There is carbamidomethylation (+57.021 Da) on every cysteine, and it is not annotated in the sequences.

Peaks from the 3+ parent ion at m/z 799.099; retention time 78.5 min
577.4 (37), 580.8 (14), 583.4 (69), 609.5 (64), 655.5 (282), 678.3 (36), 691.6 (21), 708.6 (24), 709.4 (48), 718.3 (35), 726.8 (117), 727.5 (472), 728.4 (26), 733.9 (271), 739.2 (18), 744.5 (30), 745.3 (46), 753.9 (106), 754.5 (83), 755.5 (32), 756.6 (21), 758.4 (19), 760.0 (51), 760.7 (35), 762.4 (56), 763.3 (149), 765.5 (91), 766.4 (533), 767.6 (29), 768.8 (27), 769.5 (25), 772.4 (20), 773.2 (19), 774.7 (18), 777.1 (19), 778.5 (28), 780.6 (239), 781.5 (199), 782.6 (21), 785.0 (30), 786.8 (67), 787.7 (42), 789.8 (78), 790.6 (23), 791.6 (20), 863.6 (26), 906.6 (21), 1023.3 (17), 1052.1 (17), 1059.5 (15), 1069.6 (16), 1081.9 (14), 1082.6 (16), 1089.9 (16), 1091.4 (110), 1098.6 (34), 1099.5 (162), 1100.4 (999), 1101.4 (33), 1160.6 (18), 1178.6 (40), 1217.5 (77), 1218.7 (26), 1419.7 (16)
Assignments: y21^2 at 1100.4, y22^3 at 766.4, y21^3 at 733.9, y21-H2O^2 or y21-NH3^2 at 1091.4, b15^2 at 753.9, y11 at 1217.5, y11^2 at 609.5, b12 at 1178.6, y5 at 577.4, y6 at 678.3, y11 M+1 at 1218.7, b9 at 863.6
Suggested sequence: VPPGGLENVLTTPETVLTGHTEK[Label:13C(6)] (confidence 90%)
PTMs: a heavy SILAC label on K23
Calculated monoisotopic mass: 2394.2738 Da
Bond coverage: 7 of 22
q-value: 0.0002
Neutral mass: 2394.275 Da

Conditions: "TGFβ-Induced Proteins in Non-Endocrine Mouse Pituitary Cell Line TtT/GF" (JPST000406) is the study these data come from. The sample was obtained from Mus musculus. Conditions of this sample: strain: TtT/GF; material: cultured cells; silac mix: vehicle (light) and SB431542 TGFβ receptor I inhibitor (heavy); fraction: fraction 5. Proteins were digested with trypsin. Analysis was carried out on LTQ Orbitrap. Fragments were measured at unit resolution, so match them within 0.5 m/z.